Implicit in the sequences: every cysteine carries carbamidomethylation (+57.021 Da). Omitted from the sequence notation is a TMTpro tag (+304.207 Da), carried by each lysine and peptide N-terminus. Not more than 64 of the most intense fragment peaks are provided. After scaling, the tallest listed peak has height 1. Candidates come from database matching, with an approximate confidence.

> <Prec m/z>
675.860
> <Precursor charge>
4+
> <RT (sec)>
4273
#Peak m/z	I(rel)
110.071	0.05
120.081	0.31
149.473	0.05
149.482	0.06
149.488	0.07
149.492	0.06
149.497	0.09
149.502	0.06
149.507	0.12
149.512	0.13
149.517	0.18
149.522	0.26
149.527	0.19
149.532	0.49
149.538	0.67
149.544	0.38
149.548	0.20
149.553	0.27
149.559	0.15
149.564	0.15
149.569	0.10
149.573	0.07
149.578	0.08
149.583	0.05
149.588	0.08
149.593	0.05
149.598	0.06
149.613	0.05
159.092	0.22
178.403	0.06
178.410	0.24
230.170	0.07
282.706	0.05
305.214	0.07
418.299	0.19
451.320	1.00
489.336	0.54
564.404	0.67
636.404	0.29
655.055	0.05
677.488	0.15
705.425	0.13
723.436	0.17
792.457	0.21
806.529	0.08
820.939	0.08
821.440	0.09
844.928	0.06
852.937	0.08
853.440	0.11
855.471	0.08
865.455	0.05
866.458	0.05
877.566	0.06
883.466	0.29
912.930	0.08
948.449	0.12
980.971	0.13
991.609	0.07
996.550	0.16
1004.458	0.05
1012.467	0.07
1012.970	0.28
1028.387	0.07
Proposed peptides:
- LAFSCIWEM[+15.9949]NHNAEILK | confident, 99%
Modifications: oxidation on M9 | Calculated monoisotopic mass: 2699.4061 Da | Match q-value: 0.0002 | Organism: Homo sapiens | Neutral mass: 2699.411 Da | Residues the ladder does not order: W7-H11
Fragment ions: [(110.071, "Imm-H"), (120.081, "Imm-F"), (159.092, "Imm-W"), (282.706, "y2++"), (305.214, "tag ion"), (418.299, "b1"), (451.320, "y1"), (489.336, "b2"), (564.404, "y2"), (636.404, "b3"), (677.488, "y3"), (705.425, "b4-H2O"), (723.436, "b4"), (806.529, "y4"), (820.939, "y11-CH4SO++"), (821.440, "y11-CH4SO++ M+1"), (852.937, "y11++"), (853.440, "y11++ M+1"), (855.471, "a5"), (865.455, "b5-H2O"), (866.458, "b5-H2O M+1"), (877.566, "y5"), (883.466, "b5"), (991.609, "y6"), (996.550, "b6"), (1012.467, "b14++")]

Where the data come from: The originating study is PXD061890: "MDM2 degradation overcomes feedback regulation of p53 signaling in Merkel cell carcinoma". Sample source (organism): Homo sapiens. The protein sample was treated with trypsin for digestion. Acquisition: HCD on Orbitrap Fusion Lumos.